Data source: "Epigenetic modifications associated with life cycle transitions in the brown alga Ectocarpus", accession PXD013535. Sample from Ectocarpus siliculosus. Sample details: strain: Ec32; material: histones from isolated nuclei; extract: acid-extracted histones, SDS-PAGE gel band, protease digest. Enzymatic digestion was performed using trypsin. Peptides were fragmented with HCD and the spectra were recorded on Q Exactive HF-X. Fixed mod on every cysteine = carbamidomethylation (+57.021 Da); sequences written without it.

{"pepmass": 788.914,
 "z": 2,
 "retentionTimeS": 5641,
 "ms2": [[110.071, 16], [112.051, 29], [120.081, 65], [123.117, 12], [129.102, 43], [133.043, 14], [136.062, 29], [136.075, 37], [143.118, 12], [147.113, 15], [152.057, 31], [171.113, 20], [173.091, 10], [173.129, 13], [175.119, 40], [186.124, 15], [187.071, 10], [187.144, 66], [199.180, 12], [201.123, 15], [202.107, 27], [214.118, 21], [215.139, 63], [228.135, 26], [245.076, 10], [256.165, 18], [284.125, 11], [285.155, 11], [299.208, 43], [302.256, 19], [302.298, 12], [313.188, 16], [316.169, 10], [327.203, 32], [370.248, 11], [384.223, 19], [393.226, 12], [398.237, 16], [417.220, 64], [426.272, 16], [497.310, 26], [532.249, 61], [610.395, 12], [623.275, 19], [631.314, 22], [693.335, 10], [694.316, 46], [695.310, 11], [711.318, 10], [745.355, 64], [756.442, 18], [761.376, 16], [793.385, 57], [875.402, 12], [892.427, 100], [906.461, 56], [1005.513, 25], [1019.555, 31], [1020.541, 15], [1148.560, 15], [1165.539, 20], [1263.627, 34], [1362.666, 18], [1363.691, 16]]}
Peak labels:
a2: 187.144
Imm-F: 120.081
b2: 215.139
y7: 793.385
y8: 906.461
y6: 694.316
y1: 175.119
y11: 1263.627
y9: 1019.555
y5: 623.275
y12: 1362.666
y3: 393.226
Best hit: TLVDELLVADDAFR
Conf.: 99%
Mods: none
Chemical formula: C70H113N17O24
Calculated mass: 1575.8144 Da
Explained intensity: 30%
Protein match: Similar to deoxynucleotidyltransferase, terminal, interacting protein 2, partial (Esi_0024_0057, D8LJ46)
Residues: 489-502
Order not shown by the fragments: T1-L2, D4-E5, A12-F13
Likely also present: LGGVVAIAAATEM[Oxidation]CLFNVDGGQR, 3+, precursor 789.06. Ions: b2 171.113, b3 228.135, b4 327.203, y4 417.220, b5 426.272, b6 497.310, y5 532.249, b7 610.395, y6 631.314, y7 745.355, y8 892.427, y9 1005.513, y10 1165.539